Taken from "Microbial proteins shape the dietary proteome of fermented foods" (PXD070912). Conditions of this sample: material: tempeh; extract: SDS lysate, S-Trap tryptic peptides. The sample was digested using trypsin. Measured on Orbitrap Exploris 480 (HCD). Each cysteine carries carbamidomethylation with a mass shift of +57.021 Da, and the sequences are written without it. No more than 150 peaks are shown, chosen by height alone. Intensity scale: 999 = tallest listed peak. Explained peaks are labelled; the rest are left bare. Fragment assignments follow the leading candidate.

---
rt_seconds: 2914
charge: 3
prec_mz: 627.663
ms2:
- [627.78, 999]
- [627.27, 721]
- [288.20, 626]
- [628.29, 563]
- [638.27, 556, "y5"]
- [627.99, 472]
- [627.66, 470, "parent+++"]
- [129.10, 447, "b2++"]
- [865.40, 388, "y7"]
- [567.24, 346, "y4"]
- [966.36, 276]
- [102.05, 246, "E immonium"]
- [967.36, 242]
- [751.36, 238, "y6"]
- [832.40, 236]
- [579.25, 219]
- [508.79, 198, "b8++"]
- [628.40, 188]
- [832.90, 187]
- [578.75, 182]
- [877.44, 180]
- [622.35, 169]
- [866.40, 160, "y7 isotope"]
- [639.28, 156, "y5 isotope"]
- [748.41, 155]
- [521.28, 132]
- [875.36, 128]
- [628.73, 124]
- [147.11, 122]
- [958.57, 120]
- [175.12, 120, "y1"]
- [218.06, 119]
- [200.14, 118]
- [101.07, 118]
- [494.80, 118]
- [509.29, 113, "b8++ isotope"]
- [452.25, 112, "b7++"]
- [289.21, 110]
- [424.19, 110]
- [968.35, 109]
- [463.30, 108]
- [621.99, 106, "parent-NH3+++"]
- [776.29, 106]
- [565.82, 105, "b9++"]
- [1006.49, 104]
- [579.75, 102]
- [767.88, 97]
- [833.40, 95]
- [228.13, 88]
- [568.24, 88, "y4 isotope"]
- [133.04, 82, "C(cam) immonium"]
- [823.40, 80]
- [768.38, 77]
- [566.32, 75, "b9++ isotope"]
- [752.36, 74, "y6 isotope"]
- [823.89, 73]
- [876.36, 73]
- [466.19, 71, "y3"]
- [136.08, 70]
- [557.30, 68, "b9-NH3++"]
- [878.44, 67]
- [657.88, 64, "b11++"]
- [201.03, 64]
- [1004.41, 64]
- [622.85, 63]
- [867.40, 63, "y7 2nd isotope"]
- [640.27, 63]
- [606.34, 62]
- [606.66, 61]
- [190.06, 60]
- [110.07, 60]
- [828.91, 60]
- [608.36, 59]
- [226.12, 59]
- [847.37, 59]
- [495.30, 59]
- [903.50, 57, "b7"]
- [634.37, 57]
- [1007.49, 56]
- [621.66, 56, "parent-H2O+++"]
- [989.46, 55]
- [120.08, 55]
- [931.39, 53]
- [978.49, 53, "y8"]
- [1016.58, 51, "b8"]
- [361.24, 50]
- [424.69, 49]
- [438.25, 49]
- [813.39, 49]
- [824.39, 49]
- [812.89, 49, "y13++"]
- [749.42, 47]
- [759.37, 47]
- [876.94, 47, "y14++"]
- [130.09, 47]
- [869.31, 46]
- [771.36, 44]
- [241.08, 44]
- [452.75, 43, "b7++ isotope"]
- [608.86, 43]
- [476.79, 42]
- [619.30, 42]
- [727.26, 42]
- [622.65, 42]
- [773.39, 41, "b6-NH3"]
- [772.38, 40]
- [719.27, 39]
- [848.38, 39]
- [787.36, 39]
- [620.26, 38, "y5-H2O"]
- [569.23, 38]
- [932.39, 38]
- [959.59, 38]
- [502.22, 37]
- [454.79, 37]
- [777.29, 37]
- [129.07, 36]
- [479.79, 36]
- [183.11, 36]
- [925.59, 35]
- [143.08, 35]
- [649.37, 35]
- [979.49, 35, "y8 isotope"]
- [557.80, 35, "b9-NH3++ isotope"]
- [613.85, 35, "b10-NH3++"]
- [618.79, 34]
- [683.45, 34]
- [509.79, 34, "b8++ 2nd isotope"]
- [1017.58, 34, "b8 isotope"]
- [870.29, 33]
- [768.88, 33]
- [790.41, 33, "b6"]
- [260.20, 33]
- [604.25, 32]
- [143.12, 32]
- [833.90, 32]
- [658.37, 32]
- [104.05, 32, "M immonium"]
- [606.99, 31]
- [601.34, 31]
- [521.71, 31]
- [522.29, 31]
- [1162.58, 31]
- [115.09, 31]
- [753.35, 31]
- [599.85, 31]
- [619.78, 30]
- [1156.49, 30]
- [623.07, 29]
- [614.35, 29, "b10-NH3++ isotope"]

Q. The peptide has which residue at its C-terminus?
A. Arginine [R].

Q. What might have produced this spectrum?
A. {"KKM(+15.99)EKELINLATMCR": "secure"}

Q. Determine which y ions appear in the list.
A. y1, y3, y4, y5, y6, y7, y8, y13 and y14.

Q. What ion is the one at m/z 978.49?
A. The annotation at m/z 978.49 is y8, which stands for the last 8 residues (INLATMCR), charge 1+.